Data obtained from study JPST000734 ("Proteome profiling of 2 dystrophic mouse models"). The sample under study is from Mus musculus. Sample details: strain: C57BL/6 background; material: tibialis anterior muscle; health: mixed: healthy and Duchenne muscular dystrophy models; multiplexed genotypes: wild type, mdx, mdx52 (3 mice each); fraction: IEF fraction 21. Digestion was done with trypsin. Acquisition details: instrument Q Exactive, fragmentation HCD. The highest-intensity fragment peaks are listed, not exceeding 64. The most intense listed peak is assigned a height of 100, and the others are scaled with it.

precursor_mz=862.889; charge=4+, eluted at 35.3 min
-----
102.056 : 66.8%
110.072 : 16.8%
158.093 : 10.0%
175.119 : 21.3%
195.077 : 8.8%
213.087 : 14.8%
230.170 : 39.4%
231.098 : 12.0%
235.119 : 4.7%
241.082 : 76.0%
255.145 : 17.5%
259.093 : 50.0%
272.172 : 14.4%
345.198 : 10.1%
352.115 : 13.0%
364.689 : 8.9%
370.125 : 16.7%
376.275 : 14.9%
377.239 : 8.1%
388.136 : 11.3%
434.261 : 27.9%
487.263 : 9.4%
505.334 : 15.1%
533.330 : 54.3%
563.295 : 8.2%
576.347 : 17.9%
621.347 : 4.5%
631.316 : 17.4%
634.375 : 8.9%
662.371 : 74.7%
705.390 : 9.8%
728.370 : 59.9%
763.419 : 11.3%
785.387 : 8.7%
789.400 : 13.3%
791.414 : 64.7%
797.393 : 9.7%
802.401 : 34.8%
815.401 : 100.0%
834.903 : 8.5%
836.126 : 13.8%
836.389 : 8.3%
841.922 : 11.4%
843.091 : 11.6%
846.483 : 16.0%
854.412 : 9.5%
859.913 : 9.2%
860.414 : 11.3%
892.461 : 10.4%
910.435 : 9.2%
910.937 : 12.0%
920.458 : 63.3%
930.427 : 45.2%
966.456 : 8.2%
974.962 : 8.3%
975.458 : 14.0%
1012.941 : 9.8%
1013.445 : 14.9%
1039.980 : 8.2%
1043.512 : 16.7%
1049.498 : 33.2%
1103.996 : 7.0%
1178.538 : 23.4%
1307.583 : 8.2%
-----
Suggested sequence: [TMT6plex]-FGVEEEEEEEETDSRM[Oxidation]PHLDSPGSSQPR 99%
Modifications: a TMT 6/10/11-plex tag on the N-terminus and oxidation on M16
Theoretical neutral mass: 3447.5211 Da
Explained intensity: 77%
Stretches of unproven order: E10-R15, M16-H18, G23-S24, S25-Q26
Interpreted peaks: 102.056 (imm(E)) | 110.072 (imm(H)) | 158.093 (y1-17) | 175.119 (y1) | 213.087 (int ET-18) | 230.170 (whole tag) | 231.098 (int ET) | 235.119 (int PH) | 241.082 (int EE-18) | 255.145 (y2-17) | 259.093 (int EE) | 272.172 (y2) | 364.689 (y7^2) | 370.125 (int EEE-18) | 377.239 (b1) | 388.136 (int EEE) | 434.261 (b2) | 487.263 (y4) | 505.334 (a3) | 533.330 (b3) | 631.316 (y6) | 634.375 (a4) | 662.371 (b4) | 728.370 (y7) | 763.419 (a5) | 791.414 (b5) | 797.393 (y8-18) | 815.401 (y8) | 892.461 (a6) | 920.458 (b6) | 930.427 (y9) | 1012.941 (b15^2) | 1013.445 (b15^2+i) | 1043.512 (y10) | 1049.498 (b7) | 1178.538 (b8) | 1307.583 (b9)